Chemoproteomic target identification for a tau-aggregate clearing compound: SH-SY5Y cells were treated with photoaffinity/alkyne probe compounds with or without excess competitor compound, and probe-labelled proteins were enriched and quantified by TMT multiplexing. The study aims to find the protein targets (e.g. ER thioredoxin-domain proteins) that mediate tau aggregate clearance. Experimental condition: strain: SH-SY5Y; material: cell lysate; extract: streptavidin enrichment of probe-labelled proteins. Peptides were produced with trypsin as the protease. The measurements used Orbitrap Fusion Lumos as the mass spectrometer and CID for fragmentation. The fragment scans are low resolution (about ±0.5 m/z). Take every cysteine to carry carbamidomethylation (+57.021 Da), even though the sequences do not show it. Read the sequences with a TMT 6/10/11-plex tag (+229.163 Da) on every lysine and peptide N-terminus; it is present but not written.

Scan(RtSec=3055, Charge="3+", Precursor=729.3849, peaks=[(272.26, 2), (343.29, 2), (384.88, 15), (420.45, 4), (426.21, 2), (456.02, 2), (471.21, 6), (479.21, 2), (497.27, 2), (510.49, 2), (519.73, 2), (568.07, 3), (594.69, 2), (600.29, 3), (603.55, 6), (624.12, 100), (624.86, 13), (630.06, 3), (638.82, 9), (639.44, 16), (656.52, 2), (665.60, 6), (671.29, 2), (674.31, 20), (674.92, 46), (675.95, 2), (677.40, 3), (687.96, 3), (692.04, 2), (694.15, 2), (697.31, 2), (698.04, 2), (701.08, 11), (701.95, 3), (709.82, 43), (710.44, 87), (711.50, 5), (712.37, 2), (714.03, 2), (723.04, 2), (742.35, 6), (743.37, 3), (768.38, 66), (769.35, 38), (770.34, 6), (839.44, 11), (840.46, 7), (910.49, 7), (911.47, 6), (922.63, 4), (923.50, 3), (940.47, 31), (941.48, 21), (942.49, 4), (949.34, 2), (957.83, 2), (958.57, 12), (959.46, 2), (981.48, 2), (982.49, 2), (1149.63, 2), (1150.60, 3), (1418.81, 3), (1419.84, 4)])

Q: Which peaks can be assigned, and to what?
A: 343.29 y3+ +APR | 600.29 y5+ +EQ | 671.29 y6+ +A | 768.38 y7+ +P | 384.88 y7++ | 910.49 y9+ +AA | 981.48 y10+ +A | 1149.63 y12+ +PA | 624.12 y13++ +P | 723.04 y15++ +PT | 742.35 b6+ | 940.47 b8+ +PT | 603.55 b11++ +PPA | 638.82 b12++ +A | 1418.81 b14+ +AA | 709.82 b14++ | 701.08 b14-H2O++ | 674.31 y14++ or b13++ | 839.44 y8+ or b7+ | 743.37 b6+ M+1 | 769.35 y7+ M+1 | 941.48 b8+ M+1

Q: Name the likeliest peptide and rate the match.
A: GPSPSSPTPPAAAAPAEQAPR
Certainty: almost certain, 99%

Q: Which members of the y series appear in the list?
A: y3, y5, y6, y7, y9, y10, y12, y13 and y15.

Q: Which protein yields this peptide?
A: Glucocorticoid-induced transcript 1 protein (GLCCI1, Q86VQ1), residues 103 to 123.

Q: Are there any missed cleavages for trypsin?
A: None were missed.

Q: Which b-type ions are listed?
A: b6, b8, b11, b12 and b14.